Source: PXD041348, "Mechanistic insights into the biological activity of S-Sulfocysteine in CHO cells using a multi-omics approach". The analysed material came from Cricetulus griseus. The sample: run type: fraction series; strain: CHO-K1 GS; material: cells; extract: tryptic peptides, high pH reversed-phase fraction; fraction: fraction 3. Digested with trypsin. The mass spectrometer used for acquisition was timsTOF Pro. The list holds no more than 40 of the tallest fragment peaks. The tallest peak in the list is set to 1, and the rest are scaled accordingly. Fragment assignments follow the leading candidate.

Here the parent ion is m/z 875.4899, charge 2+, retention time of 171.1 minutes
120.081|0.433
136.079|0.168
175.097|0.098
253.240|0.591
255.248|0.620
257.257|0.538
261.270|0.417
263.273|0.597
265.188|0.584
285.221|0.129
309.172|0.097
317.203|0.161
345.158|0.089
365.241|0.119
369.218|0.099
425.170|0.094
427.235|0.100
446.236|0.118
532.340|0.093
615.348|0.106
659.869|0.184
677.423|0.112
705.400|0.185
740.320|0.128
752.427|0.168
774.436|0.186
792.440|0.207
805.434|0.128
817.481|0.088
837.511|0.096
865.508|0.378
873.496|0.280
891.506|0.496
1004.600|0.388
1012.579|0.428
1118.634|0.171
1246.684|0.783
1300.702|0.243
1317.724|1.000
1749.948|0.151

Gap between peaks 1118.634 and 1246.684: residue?
It works out to 128.050, which fits glutamine (Q) (residue mass 128.059).

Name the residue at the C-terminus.
L/I (leucine or isoleucine).

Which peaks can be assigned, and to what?
ion	m/z
b(4)	705.400
b(5) +S	792.440
b(6) +V	891.506
b(7) +L	1004.600
b(8) +N	1118.634
b(9) +Q	1246.684
b(10) +A	1317.724
b(5)-H2O	774.436
b(6)-H2O	873.496
b(10)-NH3	1300.702

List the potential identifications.
[+304.2071]-TEGLSVLNQAMAVI (prob. 0.99)